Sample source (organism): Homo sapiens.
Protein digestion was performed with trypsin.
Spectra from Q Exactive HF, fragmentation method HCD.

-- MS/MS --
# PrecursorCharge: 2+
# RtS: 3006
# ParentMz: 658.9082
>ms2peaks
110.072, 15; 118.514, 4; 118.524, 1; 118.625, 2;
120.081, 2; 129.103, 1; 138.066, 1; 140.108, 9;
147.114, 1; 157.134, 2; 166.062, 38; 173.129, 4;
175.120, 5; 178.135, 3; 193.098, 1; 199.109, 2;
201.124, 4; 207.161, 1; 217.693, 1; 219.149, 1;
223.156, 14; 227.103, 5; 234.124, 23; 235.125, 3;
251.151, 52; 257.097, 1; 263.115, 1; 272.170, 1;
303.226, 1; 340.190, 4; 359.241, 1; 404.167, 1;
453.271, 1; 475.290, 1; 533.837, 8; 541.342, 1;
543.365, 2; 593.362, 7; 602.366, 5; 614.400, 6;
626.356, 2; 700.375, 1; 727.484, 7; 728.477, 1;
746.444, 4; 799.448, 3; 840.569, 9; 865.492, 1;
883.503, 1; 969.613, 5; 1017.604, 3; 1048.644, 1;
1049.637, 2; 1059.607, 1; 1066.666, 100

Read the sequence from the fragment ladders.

Converting the precursor at m/z 658.9082 (2+) to neutral mass gives 1315.802 Da.

From the C-terminus, the y series, with water plus one proton (19.018) as its origin:
y1 175.120: +156.102 = R
y ion 359.241: +184.121 = possibly A + L/I (order not shown)
y ion 543.365: +184.124 = possibly A + L/I (order not shown)
y ion 614.400: +71.035 = A
y ion 727.484: +113.084 = L/I
y ion 840.569: +113.085 = L/I
y ion 969.613: +129.044 = E
y ion 1066.666: +97.053 = P
Step from the last y ion to MH+: 250.14 = possibly H + L/I (order not shown)

What the steps support is [250.14]PELLA[184.124][184.121]R; they leave the rest open. Each L may be isoleucine.

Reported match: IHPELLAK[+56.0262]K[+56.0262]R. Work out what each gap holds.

250.14: IH, 250.143 by calculation
184.124: K[+56.0262], 184.121 by calculation
184.121: K[+56.0262], 184.121 by calculation
Whole peptide: calculated 1315.798 Da, measured 1315.802.

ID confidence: good, 90%
Fragment ions:
175.120	y1
359.241	y2
543.365	y3
614.400	y4
727.484	y5
840.569	y6
969.613	y7
1066.666	y8
533.837	y8++
602.366	y9++
251.151	b2
1049.637	y8-NH3
593.362	y9-H2O++
223.156	a2
199.109	PE-CO internal
227.103	PE internal
340.190	PEL internal
453.271	PELL internal
110.072	H immonium